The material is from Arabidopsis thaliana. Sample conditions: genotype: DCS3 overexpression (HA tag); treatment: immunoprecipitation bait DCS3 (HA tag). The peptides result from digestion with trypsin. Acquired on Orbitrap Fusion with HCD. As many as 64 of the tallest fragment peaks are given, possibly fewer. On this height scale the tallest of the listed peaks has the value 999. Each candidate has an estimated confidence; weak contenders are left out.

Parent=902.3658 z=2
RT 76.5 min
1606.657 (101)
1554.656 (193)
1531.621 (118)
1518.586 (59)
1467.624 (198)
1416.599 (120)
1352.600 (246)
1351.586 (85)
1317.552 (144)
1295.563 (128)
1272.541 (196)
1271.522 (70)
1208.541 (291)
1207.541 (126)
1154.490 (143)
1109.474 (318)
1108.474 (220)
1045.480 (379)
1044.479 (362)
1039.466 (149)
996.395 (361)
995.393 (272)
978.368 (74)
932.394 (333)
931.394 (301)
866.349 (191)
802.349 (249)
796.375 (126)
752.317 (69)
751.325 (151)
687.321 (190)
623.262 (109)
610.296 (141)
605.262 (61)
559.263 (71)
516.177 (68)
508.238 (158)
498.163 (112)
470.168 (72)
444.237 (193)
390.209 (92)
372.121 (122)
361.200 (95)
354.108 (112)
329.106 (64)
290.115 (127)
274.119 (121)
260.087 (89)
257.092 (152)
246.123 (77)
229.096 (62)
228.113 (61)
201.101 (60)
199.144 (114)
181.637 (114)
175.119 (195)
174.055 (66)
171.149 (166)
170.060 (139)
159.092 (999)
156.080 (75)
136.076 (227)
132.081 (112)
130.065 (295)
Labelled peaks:
ion	m/z
y1	175.119
y2	361.200
y3	508.238
y4	623.262
y5	751.325
y6	866.349
y7	995.393
y8	1108.474
b2	274.119
y3-CH4SO	444.237
y4-CH4SO	559.263
y5-CH4SO	687.321
y6-CH4SO	802.349
y7-CH4SO	931.394
y7-NH3	978.368
y8-CH4SO	1044.479
y9-CH4SO	1207.541
a2	246.123
int SDG	260.087
Imm-Y	136.076
Imm-W	159.092
y7-CH4SO isotope	932.394
y8-CH4SO isotope	1045.480
Peptide: WSDGSYLEDQDM[Oxidation]WR - secure
Mods: oxidation on M12
Monoisotopic mass: 1802.7206 Da
Bond coverage: 9 of 13
From protein: Beta-galactosidase (lacZ, P00722)
Location: 192-205
Protein's organism: Escherichia coli
Measured neutral mass: 1802.717 Da